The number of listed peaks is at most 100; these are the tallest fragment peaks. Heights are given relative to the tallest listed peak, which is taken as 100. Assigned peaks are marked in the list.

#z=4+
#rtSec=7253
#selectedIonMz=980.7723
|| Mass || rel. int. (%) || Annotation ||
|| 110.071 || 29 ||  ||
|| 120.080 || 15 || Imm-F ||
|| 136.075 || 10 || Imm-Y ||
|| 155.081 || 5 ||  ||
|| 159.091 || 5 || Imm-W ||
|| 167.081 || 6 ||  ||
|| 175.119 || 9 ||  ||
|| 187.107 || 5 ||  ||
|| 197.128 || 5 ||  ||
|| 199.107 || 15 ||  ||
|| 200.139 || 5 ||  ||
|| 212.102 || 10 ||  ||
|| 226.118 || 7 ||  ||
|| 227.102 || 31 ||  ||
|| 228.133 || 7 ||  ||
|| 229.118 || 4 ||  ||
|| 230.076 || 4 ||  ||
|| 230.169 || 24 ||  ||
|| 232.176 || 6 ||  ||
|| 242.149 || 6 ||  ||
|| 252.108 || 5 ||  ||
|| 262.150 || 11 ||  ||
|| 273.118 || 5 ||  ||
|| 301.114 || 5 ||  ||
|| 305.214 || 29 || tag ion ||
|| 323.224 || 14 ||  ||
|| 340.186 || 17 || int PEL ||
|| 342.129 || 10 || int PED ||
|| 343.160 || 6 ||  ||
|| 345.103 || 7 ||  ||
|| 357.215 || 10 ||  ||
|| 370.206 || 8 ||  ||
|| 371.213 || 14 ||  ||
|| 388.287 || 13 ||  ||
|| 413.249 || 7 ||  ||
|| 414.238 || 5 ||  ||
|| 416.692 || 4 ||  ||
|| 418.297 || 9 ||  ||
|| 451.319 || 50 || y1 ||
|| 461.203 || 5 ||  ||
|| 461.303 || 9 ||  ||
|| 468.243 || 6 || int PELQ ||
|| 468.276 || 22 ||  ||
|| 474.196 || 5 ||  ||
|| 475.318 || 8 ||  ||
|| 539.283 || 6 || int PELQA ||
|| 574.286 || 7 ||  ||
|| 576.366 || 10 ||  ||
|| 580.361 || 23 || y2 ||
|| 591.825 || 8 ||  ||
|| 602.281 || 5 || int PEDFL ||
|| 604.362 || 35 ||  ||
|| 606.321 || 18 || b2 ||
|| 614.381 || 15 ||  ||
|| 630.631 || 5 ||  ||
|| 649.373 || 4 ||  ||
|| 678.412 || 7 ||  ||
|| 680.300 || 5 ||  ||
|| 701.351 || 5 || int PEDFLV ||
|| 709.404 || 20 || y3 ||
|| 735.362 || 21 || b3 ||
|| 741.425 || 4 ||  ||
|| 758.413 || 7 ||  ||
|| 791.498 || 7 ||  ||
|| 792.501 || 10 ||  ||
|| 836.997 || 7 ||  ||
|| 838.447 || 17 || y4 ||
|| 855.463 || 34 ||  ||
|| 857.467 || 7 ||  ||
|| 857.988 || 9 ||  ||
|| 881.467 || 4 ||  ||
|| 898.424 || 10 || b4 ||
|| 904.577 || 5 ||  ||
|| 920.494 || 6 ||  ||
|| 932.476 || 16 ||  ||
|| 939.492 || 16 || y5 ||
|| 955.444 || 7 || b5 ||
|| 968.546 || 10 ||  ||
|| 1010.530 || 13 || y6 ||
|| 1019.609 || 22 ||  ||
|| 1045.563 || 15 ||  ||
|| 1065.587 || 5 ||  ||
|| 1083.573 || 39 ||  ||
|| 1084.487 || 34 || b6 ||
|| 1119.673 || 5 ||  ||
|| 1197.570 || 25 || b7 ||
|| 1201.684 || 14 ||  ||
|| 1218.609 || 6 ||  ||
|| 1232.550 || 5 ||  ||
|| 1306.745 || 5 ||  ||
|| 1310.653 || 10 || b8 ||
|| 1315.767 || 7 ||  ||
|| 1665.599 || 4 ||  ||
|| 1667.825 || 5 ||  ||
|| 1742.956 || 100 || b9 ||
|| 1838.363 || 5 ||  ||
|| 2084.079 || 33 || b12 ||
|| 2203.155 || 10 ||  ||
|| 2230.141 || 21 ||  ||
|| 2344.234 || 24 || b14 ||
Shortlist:
  (tmtpro)-WDEYGEIIK(tmtpro)PEDFLVPELQATEEEK(tmtpro) [0.99]
Elemental formula: C161[13C]21H278N32[15N]6O56
Mass error: +0.0 ppm
Matched intensity: 42%
Cleavages seen: 16 of 24
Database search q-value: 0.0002
Species: Mus musculus

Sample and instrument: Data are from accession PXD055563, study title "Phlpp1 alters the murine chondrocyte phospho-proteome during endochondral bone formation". The sample originates from Mus musculus. Experimental condition: material: chondrocytes; extract: total protein (unenriched); fraction: 10. The proteins were cleaved with trypsin. Mass spectrometer used: Orbitrap Fusion Lumos.